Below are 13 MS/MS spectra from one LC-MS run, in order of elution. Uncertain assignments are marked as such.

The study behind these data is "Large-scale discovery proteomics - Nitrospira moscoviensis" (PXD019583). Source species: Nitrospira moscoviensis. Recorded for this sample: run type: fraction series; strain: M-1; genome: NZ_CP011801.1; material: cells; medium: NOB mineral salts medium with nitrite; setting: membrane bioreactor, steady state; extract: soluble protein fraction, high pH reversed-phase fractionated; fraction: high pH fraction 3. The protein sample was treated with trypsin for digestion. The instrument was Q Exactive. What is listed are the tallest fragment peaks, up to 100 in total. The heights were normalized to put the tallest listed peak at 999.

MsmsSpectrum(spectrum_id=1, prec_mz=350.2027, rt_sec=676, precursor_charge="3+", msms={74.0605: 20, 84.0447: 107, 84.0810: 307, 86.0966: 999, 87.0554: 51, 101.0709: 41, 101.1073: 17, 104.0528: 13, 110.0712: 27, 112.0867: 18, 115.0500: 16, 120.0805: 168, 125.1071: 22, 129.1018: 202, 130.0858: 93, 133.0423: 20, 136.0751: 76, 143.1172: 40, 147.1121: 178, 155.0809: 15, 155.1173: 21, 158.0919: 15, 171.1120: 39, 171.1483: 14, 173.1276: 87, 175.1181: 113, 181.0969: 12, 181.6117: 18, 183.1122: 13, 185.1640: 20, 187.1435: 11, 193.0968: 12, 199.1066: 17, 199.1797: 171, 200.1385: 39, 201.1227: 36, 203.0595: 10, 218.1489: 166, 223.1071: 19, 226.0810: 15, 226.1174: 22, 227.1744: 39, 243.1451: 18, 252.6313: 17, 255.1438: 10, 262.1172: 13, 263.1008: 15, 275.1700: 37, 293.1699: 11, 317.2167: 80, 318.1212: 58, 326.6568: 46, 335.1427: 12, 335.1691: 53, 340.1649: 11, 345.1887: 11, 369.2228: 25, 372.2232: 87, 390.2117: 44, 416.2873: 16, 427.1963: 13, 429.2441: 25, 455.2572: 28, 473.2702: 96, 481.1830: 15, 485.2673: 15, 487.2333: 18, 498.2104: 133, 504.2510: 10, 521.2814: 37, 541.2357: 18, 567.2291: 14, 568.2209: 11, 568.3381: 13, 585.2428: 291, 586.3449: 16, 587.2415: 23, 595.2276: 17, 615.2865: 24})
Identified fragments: 147.11: y1, 74.06: y1(2+), 218.15: y2, 317.22: y3, 416.29: y4, 243.15: b3, 390.21: b4, 504.25: b5, 252.63: b5(2+), 129.10: y1-H2O, 130.09: y1-NH3, 200.14: y2-H2O, 201.12: y2-NH3, 226.12: b3-NH3, 487.23: b5-NH3, 615.29: b6-NH3, 101.11: a1, 84.04: imm Q-NH3, 84.08: imm K-NH3, 87.06: imm N, 101.07: imm Q, 120.08: imm F
What it could be:
- KGGFNQVVAK picked at isotope +1 - 99%

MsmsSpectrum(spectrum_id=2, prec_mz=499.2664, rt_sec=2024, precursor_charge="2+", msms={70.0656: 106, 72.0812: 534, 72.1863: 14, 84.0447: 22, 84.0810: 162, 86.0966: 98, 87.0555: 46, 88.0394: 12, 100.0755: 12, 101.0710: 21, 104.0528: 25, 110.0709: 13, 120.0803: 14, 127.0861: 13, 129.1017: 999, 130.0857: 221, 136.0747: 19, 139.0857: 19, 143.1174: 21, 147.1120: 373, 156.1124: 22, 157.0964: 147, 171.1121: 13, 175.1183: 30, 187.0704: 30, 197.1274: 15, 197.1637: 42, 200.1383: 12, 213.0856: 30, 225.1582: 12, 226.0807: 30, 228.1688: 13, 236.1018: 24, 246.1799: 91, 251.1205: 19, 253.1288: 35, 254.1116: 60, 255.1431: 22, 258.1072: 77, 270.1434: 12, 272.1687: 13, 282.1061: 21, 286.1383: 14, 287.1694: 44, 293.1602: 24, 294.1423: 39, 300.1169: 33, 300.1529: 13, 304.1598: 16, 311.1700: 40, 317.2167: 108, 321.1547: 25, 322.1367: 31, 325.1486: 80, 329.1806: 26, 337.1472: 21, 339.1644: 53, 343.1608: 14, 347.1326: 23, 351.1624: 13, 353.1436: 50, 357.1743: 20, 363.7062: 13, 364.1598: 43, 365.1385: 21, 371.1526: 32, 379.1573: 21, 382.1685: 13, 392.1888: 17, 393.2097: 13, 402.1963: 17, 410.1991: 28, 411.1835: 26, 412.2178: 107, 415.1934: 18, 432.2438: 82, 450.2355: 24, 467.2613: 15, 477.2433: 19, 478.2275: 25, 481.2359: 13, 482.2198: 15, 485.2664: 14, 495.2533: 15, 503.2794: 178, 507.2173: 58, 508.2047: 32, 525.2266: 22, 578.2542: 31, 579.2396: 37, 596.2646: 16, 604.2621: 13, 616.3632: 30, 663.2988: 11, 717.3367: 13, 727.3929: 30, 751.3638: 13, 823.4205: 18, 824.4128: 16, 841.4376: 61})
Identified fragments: 147.11: y1, 246.18: y2, 317.22: y3, 432.24: y4, 503.28: y5, 616.36: y6, 841.44: y8, 157.10: b2, 254.11: b3, 382.17: b4, 495.25: b5, 130.09: y1-NH3, 228.17: y2-H2O, 485.27: y5-H2O, 727.39: y7-NH3, 363.71: y7-H2O(2+), 823.42: y8-H2O, 824.41: y8-NH3, 412.22: y8-H2O(2+), 139.09: b2-H2O, 236.10: b3-H2O, 364.16: b4-H2O, 477.24: b5-H2O, 478.23: b5-NH3, 129.10: a2, 467.26: a5, 143.12: int. AV-CO, 171.11: int. AV, 187.07: int. AD, 226.08: int. N[Ammonia-loss]Q, 258.11: int. ADA, 286.14: int. DAV, 300.15: int. LAD, 325.15: int. VN[Ammonia-loss]Q, 339.16: int. N[Ammonia-loss]QL, 357.17: int. ADAV, 410.20: int. N[Ammonia-loss]QLA, 72.08: imm V, 84.04: imm Q-NH3, 84.08: imm K-NH3, 86.10: imm L/I, 88.04: imm D, 101.07: imm Q
What it could be:
- GVN[Ammonia-loss]QLADAVK - 65%
- GVNQ[Ammonia-loss]LADAVK - 10%
Positional isomers that this scan does not fully resolve.

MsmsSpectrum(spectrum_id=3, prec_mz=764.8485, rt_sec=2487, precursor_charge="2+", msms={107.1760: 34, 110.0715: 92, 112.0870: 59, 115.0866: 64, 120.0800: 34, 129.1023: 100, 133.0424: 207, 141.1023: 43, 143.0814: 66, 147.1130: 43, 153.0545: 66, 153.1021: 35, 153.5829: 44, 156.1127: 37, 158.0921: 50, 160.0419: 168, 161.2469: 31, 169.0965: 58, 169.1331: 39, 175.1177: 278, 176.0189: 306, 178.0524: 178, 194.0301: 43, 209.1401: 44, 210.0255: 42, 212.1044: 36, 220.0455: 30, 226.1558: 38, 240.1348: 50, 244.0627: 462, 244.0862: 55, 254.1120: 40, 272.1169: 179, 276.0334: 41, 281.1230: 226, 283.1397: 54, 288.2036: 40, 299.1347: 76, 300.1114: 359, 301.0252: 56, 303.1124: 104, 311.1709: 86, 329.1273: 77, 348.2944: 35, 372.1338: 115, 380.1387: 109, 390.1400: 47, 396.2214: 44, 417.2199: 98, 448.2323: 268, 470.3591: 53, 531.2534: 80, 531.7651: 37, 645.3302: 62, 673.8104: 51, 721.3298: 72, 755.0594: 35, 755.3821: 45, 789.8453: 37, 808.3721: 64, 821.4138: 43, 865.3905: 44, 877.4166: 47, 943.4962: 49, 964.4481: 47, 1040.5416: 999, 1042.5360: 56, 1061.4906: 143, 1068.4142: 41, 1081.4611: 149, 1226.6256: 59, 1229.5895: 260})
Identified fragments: 175.12: y1, 288.20: y2, 448.23: y3, 721.33: y6, 877.42: y8, 964.45: y9, 1061.49: y10, 531.25: y10(2+), 1229.59: y12, 300.11: b2, 808.37: b8, 865.39: b9, 1081.46: b11, 158.09: y1-NH3, 380.14: b3-NH3, 272.12: a2, 112.09: imm R-NH3, 133.04: imm C(cam)
What it could be:
- C[Pyro-carbamidomethyl]RPAPSGVGTDC[Carbamidomethyl]LR - 75%

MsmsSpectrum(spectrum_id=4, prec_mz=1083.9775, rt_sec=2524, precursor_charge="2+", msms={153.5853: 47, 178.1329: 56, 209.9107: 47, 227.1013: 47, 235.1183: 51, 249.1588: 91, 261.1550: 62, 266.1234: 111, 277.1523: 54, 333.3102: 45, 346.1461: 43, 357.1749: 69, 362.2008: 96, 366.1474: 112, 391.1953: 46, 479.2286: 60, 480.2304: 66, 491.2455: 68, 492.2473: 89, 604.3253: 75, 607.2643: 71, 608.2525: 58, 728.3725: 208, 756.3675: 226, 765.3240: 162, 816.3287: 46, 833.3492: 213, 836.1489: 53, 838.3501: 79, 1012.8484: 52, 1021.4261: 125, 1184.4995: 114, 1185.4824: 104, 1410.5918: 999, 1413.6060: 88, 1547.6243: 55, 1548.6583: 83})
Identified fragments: 607.26: y5, 833.35: y7, 1021.43: y9, 1184.50: y10, 1410.59: y12, 1547.62: y13, 838.35: y15(2+), 277.15: b2, 491.25: b4, 756.37: b7, 816.33: y7-NH3, 765.32: y13-H2O(2+), 249.16: a2, 227.10: int. PE, 235.12: int. HP, 266.12: int. GAH
What it could be:
- LYVDGAHPEYSTPEC[Carbamidomethyl]SNAR picked at isotope +1 - 90%

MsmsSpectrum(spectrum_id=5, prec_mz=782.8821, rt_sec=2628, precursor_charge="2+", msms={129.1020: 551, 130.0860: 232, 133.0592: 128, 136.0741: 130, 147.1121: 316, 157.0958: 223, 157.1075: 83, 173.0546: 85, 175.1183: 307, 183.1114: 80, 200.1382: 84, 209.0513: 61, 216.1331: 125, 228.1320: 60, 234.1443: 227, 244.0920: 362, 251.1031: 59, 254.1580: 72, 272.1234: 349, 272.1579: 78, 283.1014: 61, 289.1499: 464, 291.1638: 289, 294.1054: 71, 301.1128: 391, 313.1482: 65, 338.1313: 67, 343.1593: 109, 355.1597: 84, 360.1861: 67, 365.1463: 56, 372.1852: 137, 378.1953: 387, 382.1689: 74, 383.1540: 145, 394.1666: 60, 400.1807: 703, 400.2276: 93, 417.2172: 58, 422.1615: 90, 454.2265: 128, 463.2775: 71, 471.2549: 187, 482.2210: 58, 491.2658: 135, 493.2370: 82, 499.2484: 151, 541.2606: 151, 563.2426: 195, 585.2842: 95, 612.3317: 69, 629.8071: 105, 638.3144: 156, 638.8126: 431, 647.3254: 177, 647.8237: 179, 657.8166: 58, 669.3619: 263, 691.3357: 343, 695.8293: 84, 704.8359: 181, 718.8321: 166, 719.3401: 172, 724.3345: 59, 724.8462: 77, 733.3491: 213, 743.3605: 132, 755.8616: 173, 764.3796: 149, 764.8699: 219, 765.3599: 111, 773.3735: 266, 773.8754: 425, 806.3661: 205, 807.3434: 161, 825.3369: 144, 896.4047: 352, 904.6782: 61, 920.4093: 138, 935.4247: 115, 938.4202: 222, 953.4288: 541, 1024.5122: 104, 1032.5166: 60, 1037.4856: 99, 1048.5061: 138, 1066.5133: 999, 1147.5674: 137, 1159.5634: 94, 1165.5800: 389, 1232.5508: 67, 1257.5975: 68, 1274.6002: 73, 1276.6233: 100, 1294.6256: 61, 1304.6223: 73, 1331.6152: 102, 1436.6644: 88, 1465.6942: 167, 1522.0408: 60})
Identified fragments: 147.11: y1, 234.14: y2, 291.16: y3, 378.20: y4, 541.26: y5, 669.36: y6, 806.37: y7, 953.43: y8, 1066.51: y9, 1165.58: y10, 647.33: y11(2+), 704.84: y12(2+), 1465.69: y13, 733.35: y13(2+), 157.10: b2, 272.12: b3, 400.18: b4, 499.25: b5, 612.33: b6, 896.40: b8, 1024.51: b9, 1274.60: b11, 1331.62: b12, 130.09: y1-NH3, 216.13: y2-H2O, 360.19: y4-H2O, 935.42: y8-H2O, 1048.51: y9-H2O, 1147.57: y10-H2O, 1276.62: y11-NH3, 638.31: y11-H2O(2+), 638.81: y11-NH3(2+), 695.83: y12-H2O(2+), 724.33: y13-H2O(2+), 724.85: y13-NH3(2+), 382.17: b4-H2O, 383.15: b4-NH3, 482.22: b5-NH3, 585.28: b10-H2O(2+), 129.10: a2, 372.19: a4, 471.25: a5, 773.88: precursor-H2O(2+), 173.05: int. GD, 200.14: int. QV-CO, 228.13: int. QV, 244.09: int. DQ, 251.10: int. YS, 301.11: int. GDQ, 343.16: int. DQV, 136.07: imm Y, 647.82: y11(2+) 13C
What it could be:
- VGDQVLFDKYSGSK + a sodium ion in place of a proton (+21.982 Da) (site open) - 90%

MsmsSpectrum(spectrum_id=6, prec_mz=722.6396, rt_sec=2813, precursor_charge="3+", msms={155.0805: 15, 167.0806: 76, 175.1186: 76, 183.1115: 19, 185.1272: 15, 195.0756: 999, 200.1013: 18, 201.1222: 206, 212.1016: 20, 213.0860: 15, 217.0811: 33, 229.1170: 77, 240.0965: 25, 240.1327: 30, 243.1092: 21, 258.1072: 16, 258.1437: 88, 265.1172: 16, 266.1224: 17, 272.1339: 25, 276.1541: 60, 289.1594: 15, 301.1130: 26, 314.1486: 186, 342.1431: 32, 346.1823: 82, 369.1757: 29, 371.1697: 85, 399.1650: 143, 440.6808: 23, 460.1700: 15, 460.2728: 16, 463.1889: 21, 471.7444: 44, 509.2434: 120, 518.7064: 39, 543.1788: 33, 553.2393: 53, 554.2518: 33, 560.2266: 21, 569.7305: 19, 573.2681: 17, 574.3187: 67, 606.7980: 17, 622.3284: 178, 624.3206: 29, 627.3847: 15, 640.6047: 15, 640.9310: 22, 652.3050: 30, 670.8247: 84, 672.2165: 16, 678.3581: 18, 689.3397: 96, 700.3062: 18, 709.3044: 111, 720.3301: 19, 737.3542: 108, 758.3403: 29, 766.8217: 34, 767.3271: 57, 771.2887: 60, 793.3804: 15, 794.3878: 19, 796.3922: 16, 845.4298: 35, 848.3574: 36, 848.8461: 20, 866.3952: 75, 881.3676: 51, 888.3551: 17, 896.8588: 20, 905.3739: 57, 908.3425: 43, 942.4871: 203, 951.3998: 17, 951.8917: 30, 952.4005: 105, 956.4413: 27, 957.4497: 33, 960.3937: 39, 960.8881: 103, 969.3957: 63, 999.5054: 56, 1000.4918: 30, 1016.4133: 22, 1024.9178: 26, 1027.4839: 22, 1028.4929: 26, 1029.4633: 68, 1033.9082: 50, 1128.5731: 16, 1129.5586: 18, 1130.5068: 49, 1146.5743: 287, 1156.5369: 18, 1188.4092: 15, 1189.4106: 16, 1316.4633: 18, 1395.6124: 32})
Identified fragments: 175.12: y1, 289.16: y2, 346.18: y3, 509.24: y4, 622.33: y5, 737.35: y6, 369.18: y6(2+), 866.40: y7, 1029.46: y8, 1130.51: y9, 1395.61: y11, 766.82: y12(2+), 848.36: y13(2+), 905.37: y14(2+), 969.40: y15(2+), 1033.91: y16(2+), 229.12: b2, 771.29: b6, 908.34: b7, 518.71: b8(2+), 272.13: y2-NH3, 720.33: y6-NH3, 896.86: y14-NH3(2+), 960.39: y15-H2O(2+), 960.89: y15-NH3(2+), 1024.92: y16-H2O(2+), 560.23: b9-H2O(2+), 201.12: a2, 543.18: int. QNYD[Cation:Na], 767.33: y12(2+) 13C
What it could be:
- VEQNYDHQTYEDLYGNR, carrying a sodium ion in place of a proton (+21.982 Da) at an undetermined site - 90%

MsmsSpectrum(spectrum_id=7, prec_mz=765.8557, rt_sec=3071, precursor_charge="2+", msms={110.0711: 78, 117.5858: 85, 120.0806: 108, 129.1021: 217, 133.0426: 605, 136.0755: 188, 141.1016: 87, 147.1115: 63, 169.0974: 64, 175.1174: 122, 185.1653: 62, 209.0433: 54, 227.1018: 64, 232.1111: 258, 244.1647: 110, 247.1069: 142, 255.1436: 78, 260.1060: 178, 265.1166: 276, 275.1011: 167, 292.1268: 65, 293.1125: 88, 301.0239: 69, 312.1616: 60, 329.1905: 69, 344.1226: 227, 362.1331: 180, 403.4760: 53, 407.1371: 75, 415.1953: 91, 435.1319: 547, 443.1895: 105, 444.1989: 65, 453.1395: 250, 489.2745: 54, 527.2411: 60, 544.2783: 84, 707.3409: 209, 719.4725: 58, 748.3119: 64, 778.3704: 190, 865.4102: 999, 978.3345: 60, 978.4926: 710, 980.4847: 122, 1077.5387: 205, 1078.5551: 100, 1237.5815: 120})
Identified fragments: 175.12: y1, 329.19: y3, 544.28: y5, 707.34: y6, 778.37: y7, 865.41: y8, 978.49: y9, 1237.58: y11, 293.11: b2, 453.14: b3, 255.14: y2-NH3, 312.16: y3-NH3, 275.10: b2-H2O, 435.13: b3-H2O, 265.12: a2, 232.11: int. C[Carbamidomethyl]V-CO, 260.11: int. C[Carbamidomethyl]V, 133.04: imm C(cam), 136.08: imm Y
What it could be:
- EYC[Carbamidomethyl]VISAYNTGPR picked at isotope +1 - 99%

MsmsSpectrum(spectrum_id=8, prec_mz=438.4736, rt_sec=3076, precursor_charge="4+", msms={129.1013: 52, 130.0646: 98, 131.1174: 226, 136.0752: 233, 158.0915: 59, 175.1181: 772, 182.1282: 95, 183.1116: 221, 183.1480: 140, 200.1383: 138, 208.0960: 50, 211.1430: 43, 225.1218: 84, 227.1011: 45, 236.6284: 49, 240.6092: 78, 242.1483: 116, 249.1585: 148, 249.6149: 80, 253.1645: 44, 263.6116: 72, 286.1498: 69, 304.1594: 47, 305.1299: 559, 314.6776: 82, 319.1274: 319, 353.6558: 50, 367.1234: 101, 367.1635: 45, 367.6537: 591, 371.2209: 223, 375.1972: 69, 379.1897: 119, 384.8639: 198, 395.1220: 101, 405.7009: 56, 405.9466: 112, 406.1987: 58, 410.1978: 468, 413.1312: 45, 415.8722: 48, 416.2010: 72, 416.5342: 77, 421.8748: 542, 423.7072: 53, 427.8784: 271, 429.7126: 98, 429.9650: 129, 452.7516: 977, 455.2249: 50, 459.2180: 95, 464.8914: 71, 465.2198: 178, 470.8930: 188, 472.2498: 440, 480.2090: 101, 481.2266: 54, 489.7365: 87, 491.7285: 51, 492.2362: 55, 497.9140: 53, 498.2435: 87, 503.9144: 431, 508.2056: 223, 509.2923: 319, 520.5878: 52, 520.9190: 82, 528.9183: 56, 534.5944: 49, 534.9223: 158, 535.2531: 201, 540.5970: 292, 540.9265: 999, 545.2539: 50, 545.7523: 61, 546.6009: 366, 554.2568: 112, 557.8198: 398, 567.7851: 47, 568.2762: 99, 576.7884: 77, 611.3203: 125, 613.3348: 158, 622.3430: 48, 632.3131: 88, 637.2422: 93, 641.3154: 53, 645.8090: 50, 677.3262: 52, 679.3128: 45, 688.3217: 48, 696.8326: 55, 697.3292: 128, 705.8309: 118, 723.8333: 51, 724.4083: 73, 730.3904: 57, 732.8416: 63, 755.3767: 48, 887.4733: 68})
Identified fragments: 175.12: y1, 304.16: y2, 375.20: y3, 472.25: y4, 236.63: y4(2+), 314.68: y5(2+), 371.22: y6(2+), 452.75: y7(2+), 509.29: y8(2+), 557.82: y9(2+), 622.34: y10(2+), 705.83: y11(2+), 470.89: y11(3+), 755.38: y12(2+), 503.91: y12(3+), 546.60: y13(3+), 242.15: b2, 508.21: b4, 637.24: b5, 158.09: y1-NH3, 286.15: y2-H2O, 455.22: y4-NH3, 611.32: y5-NH3, 724.41: y6-NH3, 887.47: y7-NH3, 613.33: y10-H2O(2+), 696.83: y11-H2O(2+), 225.12: b2-NH3, 480.21: a4, 395.12: int. QVE[Cation:Ca], 136.08: imm Y
What it could be:
- IQVEEPIYIRPAER, carrying a calcium ion in place of two protons (+37.947 Da) at an undetermined site - 90%

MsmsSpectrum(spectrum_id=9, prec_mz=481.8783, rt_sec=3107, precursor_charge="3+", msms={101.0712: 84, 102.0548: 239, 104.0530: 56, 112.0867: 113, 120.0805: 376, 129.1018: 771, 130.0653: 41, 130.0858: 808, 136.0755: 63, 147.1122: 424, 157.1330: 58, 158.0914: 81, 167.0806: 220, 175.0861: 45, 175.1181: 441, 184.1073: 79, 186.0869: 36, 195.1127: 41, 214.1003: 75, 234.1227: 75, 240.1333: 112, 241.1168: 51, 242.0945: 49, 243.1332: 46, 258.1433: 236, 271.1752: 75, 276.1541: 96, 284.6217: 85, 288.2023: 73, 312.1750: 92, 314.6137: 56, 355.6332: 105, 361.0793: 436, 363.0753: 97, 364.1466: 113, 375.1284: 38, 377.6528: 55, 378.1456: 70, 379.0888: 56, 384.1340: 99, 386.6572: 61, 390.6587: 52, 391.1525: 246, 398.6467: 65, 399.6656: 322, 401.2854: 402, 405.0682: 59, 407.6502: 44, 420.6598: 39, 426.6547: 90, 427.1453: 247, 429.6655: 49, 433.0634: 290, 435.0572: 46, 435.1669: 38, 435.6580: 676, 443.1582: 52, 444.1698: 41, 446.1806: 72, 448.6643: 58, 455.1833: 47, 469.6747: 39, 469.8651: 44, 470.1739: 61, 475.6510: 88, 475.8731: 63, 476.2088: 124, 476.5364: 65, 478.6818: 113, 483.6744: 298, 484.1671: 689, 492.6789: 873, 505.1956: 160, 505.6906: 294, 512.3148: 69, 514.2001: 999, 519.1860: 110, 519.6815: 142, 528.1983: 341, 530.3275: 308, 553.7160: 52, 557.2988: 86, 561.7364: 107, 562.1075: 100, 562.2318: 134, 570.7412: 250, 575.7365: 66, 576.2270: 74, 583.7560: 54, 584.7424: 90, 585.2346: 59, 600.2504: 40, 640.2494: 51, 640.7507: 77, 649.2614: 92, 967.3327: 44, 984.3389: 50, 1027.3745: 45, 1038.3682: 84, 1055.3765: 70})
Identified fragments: 147.11: y1, 276.15: y2, 364.15: y6(2+), 984.34: b9, 1055.38: b10, 129.10: y1-H2O, 130.09: y1-NH3, 258.14: y2-H2O, 130.07: y2-NH3(2+), 557.30: y5-NH3, 355.63: y6-NH3(2+), 583.76: y11-H2O(2+), 242.09: b2-H2O, 446.18: b4-H2O, 600.25: b6-H2O, 967.33: b9-NH3, 1038.37: b10-NH3, 101.07: a1, 475.87: precursor-H2O(3+), 476.21: precursor-NH3(3+), 102.05: imm E, 104.05: imm M, 120.08: imm F
What it could be:
- QMFGPGVDNAIEK with a calcium ion in place of two protons (+37.947 Da); the site is not settled - 40%

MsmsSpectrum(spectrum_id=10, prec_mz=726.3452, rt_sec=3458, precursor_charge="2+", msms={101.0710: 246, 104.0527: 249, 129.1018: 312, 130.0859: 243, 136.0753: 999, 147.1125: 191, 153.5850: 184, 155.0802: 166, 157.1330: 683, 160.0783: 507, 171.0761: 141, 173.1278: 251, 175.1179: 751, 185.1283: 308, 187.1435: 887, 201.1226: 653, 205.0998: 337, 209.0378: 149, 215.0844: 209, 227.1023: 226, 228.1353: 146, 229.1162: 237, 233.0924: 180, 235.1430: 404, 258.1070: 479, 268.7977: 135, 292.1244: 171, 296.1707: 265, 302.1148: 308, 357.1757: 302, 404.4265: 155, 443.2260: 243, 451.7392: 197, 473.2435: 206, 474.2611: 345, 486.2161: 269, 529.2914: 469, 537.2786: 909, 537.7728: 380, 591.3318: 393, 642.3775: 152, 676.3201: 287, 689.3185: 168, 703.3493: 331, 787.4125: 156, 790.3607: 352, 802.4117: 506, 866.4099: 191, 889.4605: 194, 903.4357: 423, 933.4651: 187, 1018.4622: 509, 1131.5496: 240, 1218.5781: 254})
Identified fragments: 175.12: y1, 474.26: y4, 676.32: y6, 790.36: y7, 903.44: y8, 1018.46: y9, 1131.55: y10, 1218.58: y11, 233.09: b2, 443.23: y8-H2O(2+), 215.08: b2-H2O, 302.11: b3-H2O, 205.10: a2, 292.12: a3, 104.05: imm M
What it could be:
- MTSLDLNSDLGER picked at isotope +1 - 99%

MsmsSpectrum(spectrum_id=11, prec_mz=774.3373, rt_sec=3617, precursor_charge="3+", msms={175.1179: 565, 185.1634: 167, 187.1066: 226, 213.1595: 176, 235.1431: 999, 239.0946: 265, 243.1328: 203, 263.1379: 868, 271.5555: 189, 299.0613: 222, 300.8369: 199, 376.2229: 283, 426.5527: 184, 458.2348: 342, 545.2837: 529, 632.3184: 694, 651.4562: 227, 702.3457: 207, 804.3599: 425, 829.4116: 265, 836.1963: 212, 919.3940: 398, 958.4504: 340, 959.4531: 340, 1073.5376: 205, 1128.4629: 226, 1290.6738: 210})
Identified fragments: 175.12: y1, 545.28: y5, 632.32: y6, 804.36: y8, 919.39: y9, 263.14: b2, 376.22: b3, 235.14: a2, 185.16: int. VL-CO, 213.16: int. VL
What it could be:
- YVLVDGQGNYGSM[Oxidation]DGDSPAAMR picked at isotope +2 - 90%

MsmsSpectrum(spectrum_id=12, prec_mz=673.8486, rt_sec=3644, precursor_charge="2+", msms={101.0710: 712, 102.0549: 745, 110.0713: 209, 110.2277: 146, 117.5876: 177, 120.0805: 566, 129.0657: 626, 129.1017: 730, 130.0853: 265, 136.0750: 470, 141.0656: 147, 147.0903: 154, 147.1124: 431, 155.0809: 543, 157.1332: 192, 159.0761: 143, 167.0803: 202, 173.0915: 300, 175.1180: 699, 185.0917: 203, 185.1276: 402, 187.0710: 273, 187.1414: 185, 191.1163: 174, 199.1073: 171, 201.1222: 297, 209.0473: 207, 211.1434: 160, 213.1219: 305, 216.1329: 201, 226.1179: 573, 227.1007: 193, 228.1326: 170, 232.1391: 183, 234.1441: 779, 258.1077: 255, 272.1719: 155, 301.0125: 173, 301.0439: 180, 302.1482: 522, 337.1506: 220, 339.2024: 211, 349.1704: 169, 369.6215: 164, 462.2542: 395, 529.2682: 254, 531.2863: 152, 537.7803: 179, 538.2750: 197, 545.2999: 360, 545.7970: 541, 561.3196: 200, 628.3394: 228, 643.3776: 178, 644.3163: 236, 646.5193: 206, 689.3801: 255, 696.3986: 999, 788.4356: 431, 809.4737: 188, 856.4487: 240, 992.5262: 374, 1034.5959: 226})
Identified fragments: 147.11: y1, 234.14: y2, 349.17: y3, 462.25: y4, 561.32: y5, 689.38: y6, 545.30: y10(2+), 129.07: b2, 258.11: b3, 129.10: y1-H2O, 130.09: y1-NH3, 216.13: y2-H2O, 337.15: b4-H2O, 101.07: a2, 302.15: int. PGF, 628.34: int. PGFVQV, 102.05: imm E, 120.08: imm F
What it could be:
- AGEPGFVQVLN[Deamidated]SK - 99%

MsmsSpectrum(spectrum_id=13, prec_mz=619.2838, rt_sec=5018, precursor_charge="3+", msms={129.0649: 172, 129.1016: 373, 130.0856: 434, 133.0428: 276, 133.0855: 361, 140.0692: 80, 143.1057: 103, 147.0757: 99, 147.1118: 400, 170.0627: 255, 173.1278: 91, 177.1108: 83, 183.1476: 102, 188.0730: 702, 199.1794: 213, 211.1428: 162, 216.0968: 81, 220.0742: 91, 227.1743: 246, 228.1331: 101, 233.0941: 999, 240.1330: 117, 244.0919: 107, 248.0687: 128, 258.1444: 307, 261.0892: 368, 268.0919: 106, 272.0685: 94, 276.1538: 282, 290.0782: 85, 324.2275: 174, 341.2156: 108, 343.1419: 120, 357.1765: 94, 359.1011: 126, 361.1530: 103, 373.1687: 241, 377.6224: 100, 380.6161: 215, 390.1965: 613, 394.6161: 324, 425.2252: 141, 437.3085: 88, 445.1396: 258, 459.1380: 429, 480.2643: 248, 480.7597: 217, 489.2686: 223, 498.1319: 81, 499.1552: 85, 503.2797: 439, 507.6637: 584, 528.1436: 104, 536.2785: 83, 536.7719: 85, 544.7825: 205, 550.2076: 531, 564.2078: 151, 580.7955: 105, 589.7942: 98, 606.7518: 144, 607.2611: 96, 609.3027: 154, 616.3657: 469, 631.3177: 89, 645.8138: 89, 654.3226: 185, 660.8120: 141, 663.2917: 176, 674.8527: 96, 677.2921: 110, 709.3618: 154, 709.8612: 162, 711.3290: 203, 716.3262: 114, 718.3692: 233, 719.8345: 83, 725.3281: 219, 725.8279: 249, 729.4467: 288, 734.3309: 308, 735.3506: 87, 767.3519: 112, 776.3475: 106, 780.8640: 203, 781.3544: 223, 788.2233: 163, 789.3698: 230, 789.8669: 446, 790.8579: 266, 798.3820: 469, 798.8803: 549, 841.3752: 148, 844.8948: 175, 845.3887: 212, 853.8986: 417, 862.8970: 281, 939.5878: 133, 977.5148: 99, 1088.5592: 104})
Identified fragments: 147.11: y1, 276.15: y2, 390.20: y3, 503.28: y4, 616.37: y5, 729.45: y6, 939.59: y8, 674.85: y11(2+), 718.37: y12(2+), 798.38: y13(2+), 862.90: y14(2+), 261.09: b2, 788.22: b6, 129.10: y1-H2O, 130.09: y1-NH3, 258.14: y2-H2O, 373.17: y3-NH3, 609.30: y10-H2O(2+), 709.36: y12-H2O(2+), 709.86: y12-NH3(2+), 789.87: y13-NH3(2+), 853.90: y14-H2O(2+), 233.09: a2, 324.23: int. PLI, 341.22: int. LIN, 343.14: int. C[Carbamidomethyl]SL-H2O, 357.18: int. INE, 361.15: int. C[Carbamidomethyl]SL, 437.31: int. PLIL, 528.14: int. C[Carbamidomethyl]SLE[Cation:Ca], 133.04: imm C(cam), 798.88: y13(2+) 13C
What it could be:
- MEC[Carbamidomethyl]SLEEPLILINEK + a calcium ion in place of two protons (+37.947 Da) (site open) - 90%